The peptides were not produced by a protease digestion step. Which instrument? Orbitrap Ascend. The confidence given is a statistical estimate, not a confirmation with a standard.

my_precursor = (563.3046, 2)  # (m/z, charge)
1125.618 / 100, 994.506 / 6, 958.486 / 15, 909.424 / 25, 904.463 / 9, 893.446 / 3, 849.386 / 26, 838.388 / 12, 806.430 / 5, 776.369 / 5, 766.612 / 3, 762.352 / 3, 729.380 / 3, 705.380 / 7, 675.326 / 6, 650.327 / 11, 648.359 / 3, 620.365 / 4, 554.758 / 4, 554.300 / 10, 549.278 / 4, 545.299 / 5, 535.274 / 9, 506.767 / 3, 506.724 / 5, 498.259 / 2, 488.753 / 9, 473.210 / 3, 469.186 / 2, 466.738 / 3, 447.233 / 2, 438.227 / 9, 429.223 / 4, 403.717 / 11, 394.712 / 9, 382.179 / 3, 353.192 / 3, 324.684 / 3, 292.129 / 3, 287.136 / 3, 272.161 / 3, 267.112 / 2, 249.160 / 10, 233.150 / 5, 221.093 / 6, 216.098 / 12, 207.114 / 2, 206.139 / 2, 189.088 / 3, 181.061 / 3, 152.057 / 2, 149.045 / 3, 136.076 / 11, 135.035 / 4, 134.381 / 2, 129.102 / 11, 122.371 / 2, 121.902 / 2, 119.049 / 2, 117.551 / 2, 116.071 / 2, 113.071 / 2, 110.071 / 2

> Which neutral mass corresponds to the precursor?
1124.595 Da, calculated as (m/z − 1.00728) × 2.

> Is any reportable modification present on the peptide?
No, nothing to report.

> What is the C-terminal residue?
Leucine or isoleucine, symbol L/I.

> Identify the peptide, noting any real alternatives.
1. RPGSHLGTSTL 99%

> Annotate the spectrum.
110.071: immonium H
233.150: y(2)
272.161: int(LGT)
324.684: b(6) 2+
353.192: b(7) 2+
394.712: b(8)-H2O 2+
403.717: b(8) 2+
438.227: b(9)-H2O 2+
447.233: b(9) 2+
488.753: b(10)-H2O 2+
535.274: b(5)
554.300: precursor-H2O 2+
620.365: a(6)
648.359: b(6)
705.380: b(7)
806.430: b(8)
994.506: b(10)
Probably mixed in: SQAGMTGYGRP (2+), giving y(1) 116.071, b(2) 216.098, b(3) 287.136, y(5) 549.278, y(6) 650.327, y(8) 838.388, y(9) 909.424